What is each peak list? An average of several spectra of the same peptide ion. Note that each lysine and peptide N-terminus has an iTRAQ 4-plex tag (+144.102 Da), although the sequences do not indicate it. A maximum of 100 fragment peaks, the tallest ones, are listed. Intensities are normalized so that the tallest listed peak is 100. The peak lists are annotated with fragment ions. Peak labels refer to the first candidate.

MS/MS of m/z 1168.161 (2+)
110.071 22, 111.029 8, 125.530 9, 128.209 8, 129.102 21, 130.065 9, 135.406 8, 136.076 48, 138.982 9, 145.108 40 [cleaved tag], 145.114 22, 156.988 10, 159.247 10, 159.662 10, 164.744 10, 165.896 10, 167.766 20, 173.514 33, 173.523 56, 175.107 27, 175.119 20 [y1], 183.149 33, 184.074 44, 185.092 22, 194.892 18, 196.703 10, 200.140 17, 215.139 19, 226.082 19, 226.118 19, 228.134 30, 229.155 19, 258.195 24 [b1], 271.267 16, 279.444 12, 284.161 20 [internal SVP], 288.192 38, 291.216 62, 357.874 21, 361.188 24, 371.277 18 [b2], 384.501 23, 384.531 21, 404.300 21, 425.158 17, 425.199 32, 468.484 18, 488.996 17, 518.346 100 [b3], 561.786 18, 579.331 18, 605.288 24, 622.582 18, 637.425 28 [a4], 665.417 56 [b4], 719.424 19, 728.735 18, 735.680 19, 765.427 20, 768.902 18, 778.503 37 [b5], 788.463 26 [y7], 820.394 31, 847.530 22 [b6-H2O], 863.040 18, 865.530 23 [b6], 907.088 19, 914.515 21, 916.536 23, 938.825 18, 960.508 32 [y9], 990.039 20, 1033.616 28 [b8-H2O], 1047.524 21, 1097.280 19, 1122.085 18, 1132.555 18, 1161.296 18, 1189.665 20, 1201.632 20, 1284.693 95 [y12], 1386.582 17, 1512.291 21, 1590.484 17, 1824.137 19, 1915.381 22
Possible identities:
* LLFFLSSVPNIGDLTVSVNR, probability 0.99
Modified residues: only the fixed ones | Stretches of unproven order: S7-V8, P9-I11, G12-D13, L14-N19

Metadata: The sample material stems from Plasmodium falciparum. These are HCD spectra.